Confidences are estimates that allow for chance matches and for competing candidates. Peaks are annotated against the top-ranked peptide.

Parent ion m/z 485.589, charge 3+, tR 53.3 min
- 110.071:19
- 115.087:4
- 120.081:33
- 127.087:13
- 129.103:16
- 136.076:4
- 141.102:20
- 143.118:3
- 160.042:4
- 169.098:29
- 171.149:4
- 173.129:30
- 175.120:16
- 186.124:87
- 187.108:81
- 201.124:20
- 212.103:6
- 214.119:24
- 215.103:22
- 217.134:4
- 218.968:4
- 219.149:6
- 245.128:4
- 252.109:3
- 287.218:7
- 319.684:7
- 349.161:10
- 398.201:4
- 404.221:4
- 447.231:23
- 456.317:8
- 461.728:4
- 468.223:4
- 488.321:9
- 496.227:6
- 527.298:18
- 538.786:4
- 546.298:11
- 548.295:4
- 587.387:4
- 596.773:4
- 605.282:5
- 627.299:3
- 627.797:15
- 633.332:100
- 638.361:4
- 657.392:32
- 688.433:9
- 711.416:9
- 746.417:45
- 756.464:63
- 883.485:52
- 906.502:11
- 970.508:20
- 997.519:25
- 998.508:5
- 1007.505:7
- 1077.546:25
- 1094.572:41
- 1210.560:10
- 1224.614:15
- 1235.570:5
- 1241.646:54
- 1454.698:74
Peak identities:
mz,ion
175.120,y(1)
447.231,y(4)
546.298,y(5)
633.332,y(6)
746.417,y(7)
997.519,y(9)
1094.572,y(10)
1241.646,y(11)
214.119,b(2)
1077.546,y(10)-NH3
538.786,y(10)-H2O++
1224.614,y(11)-NH3
186.124,a(2)
169.098,int(SV-H2O)
173.129,int(IS-CO)
187.108,int(SV)
201.124,int(IS)
212.103,int(PN)
217.134,int(FP-CO)
245.128,int(FP)
252.109,int(NH)
349.161,int(PNH)
496.227,int(FPNH)
110.071,immonium H
120.081,immonium F
Ranked matches:
1) NVFPNHISVGTNR 0.99
Molecular formula: C63H99N21O19; Theoretical neutral mass: 1453.7426 Da; Cleavages seen: 8 of 12; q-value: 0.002; Protein's organism: Homo sapiens; Measured neutral mass: 1453.745 Da

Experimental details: Sample: Homo sapiens. Data were acquired on peptides that had not been treated with a protease. Data were collected on orbitrap.